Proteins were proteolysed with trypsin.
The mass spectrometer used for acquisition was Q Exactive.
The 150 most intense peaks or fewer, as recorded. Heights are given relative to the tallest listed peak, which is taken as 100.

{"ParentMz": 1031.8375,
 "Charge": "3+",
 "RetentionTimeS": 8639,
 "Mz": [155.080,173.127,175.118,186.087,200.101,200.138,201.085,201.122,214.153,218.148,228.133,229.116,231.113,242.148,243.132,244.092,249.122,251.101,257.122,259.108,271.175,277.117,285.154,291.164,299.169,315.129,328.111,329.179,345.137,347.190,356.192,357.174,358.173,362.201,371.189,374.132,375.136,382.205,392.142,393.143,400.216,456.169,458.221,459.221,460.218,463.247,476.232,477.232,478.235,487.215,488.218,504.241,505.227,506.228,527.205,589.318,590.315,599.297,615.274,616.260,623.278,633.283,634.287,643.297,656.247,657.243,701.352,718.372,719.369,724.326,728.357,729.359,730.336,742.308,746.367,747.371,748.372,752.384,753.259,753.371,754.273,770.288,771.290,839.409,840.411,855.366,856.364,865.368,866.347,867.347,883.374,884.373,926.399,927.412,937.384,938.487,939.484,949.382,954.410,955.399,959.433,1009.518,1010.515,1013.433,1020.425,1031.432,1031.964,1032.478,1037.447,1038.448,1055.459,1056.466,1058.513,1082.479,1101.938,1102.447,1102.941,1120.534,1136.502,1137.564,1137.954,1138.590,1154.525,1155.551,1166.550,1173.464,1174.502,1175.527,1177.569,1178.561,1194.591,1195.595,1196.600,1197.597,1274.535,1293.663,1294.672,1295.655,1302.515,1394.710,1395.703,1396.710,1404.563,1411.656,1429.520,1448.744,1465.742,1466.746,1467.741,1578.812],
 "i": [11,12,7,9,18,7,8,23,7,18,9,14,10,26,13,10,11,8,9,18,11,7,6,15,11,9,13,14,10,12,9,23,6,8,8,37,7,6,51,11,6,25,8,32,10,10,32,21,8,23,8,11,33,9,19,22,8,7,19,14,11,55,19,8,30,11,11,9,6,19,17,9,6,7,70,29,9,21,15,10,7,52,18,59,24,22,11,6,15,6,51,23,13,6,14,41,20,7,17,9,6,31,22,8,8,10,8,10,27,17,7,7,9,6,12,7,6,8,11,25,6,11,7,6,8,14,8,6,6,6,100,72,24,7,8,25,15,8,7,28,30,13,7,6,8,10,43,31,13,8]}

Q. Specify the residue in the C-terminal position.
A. K, lysine.

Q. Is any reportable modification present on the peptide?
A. The answer is no.

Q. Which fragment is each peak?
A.
ion	m/z
y2 +AK	218.148
y3 +E	347.190
y4 +E	476.232
y5 +I	589.318
y6 +Y	752.384
y7 +S	839.409
y9 +AV	1009.518
y10 +Q	1137.564
y11 +G	1194.591
y12 +V	1293.663
y13 +T	1394.710
y14 +A	1465.742
y15 +I	1578.812
b2 +EF	277.117
b3 +D	392.142
b4 +I	505.227
b5 +Q	633.283
b6 +I	746.367
y2-H2O	200.138
y2-NH3	201.122
y3-H2O	329.179
y4-H2O	458.221
y10-NH3	1120.534
y11-NH3	1177.569
b2-H2O	259.108
b3-H2O	374.132
b4-H2O	487.215
b5-H2O	615.274
b5-NH3	616.260
b6-H2O	728.357
b9-H2O	1055.459
a2	249.122
a4	477.232
a6	718.372
internal GQ	186.087
internal QA	200.101
internal AE	201.085
internal IQ-CO	214.153
internal NI	228.133
internal DI	229.116
internal IQ	242.148
internal IE	243.132
internal DQ	244.092
internal SY	251.101
internal GQA	257.122
internal VGQ	285.154
internal NIA	299.169
internal DQA	315.129
internal PDD	328.111
internal VGQA	356.192
internal DIQ	357.174
internal NIAT	400.216
internal PDDQ	456.169
internal FDIQ	504.241
internal PDDQA	527.205
internal PDDQAE	656.247
b3-H2O iso1	375.136
b3 iso1	393.143
a4 iso1	478.235
b4-H2O iso1	488.218
b4 iso1	506.228
b5 iso1	634.287
b6-H2O iso1	729.359
b6 iso1	747.371
b6 iso2	748.372
y7 iso1	840.411
y9 iso1	1010.515
b9-H2O iso1	1056.466
y11 iso1	1195.595
y11 iso2	1196.600
y11 iso3	1197.597
y12 iso1	1294.672
y13 iso1	1395.703
y13 iso2	1396.710
y14 iso1	1466.746
y14 iso2	1467.741

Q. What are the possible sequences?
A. EFDIQIPDDQAENIATVGQAVSYIEEAK
Certainty: almost certain

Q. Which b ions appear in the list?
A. b2, b3, b4, b5 and b6.

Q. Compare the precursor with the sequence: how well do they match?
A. A theoretical m/z of 1031.8348 puts the error at +2.6 ppm.